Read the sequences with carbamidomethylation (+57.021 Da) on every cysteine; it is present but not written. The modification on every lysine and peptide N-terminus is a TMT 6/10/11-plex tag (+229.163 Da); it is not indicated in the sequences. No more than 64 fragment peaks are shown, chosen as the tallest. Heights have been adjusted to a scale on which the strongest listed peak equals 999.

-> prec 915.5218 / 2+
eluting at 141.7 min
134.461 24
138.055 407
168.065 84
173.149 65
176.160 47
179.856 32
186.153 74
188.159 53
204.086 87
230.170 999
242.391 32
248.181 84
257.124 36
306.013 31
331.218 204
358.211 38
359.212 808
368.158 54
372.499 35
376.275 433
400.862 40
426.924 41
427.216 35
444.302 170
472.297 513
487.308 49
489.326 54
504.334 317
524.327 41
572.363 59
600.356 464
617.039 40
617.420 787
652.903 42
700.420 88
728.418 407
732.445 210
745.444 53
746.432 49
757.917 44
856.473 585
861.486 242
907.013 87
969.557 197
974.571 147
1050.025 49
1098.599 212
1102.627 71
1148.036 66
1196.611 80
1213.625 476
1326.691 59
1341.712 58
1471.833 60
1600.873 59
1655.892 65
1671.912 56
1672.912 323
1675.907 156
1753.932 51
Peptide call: ELQQQIEDLQK, 99%
Elemental formula: C74[13C]8H138N18[15N]2O26
Error: -0.5 ppm
Intensity explained: 75%
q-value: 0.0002
Source protein: Protein Hook homolog 1 (HOOK1, Q9UJC3)
Organism: Homo sapiens
Order not shown by the fragments: none
Marked peaks:
- 230.170: cleaved tag
- 359.212: b1
- 617.420: y3
- 856.473: b5
- 472.297: b2
- 1213.625: b8
- 600.356: b3
- 376.275: y1
- 728.418: b4
- 504.334: y2
- 861.486: y5
- 1098.599: b7
- 732.445: y4
- 331.218: a1
- 969.557: b6
- 444.302: a2
- 974.571: y6
- 700.420: a4
- 907.013: p-NH3(2+)
- 1102.627: y7
- 1471.833: y10
- 572.363: a3
- 1341.712: y9-NH3
- 487.308: y2-NH3
- 257.124: int. QQ

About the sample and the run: The sample was prepared from Homo sapiens. Sample details: material: lung tissue; clinical group: never-smoker lung adenocarcinoma without EGFR or ALK alteration; extract: tryptic peptides, high-pH reversed-phase fraction, global proteome; fraction: 4. Proteolysis: trypsin. Recorded with HCD fragmentation (instrument: Q Exactive).